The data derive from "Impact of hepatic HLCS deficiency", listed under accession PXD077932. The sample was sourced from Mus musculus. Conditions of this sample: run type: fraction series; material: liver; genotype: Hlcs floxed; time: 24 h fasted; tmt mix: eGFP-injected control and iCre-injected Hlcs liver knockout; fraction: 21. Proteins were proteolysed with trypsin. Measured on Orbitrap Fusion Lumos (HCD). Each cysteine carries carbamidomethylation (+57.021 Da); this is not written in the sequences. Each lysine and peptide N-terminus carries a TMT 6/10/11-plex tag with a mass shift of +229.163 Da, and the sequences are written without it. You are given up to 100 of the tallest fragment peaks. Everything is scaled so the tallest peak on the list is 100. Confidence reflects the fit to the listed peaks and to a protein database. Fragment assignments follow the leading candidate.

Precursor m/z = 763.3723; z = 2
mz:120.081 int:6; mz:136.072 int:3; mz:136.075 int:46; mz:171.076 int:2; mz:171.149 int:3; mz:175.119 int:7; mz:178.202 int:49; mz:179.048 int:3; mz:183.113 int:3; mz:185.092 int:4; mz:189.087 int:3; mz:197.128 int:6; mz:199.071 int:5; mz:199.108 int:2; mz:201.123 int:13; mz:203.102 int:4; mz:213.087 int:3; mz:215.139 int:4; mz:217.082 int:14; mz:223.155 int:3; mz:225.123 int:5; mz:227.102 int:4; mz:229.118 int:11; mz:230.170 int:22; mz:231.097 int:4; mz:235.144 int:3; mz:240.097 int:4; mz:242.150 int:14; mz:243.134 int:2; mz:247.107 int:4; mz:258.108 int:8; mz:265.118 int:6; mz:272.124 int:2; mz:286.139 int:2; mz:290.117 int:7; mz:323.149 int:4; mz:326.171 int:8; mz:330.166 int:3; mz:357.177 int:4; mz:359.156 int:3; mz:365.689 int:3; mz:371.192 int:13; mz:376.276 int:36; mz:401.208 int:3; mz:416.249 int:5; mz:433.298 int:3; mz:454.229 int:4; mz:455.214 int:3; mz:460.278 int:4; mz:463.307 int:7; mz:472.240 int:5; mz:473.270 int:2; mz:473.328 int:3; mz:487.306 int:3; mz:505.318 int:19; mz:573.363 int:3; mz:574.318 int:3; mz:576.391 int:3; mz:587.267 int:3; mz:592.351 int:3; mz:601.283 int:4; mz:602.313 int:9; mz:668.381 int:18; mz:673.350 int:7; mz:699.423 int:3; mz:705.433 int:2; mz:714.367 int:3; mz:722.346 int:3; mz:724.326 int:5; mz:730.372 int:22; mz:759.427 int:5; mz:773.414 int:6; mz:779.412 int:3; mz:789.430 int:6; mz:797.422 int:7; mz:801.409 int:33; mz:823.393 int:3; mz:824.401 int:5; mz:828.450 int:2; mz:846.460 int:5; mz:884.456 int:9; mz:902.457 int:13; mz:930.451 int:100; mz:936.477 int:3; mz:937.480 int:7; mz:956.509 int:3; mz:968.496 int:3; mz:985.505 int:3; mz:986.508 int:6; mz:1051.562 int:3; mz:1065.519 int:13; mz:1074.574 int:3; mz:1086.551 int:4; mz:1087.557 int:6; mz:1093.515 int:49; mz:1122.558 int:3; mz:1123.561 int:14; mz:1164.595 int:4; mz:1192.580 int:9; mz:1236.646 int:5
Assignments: b(1) 416.25, b(2) 473.27, b(3) 602.31, b(4) 673.35, b(5) 730.37, b(6) 801.41, b(7) 930.45, b(8) 1093.52, b(9) 1192.58, y(2)-H2O 217.08, a(3) 574.32, a(6) 773.41, a(7) 902.46, a(8) 1065.52, a(9) 1164.60, int(GEA-H2O) 240.10, int(GEA) 258.11, immonium Y 136.08, tag ion 230.17
Candidates:
1. WGEAGAEYVVES (confidence 0.99)
Mods: only the fixed ones | Chemical formula: C66[13C]4H101N14[15N]O23 | Calculated monoisotopic mass: 1524.7299 Da | Precursor mass error: +0.1 ppm | Intensity explained: 44% | Cleavages seen: 9 of 11 | Termini: one end was not made by the enzyme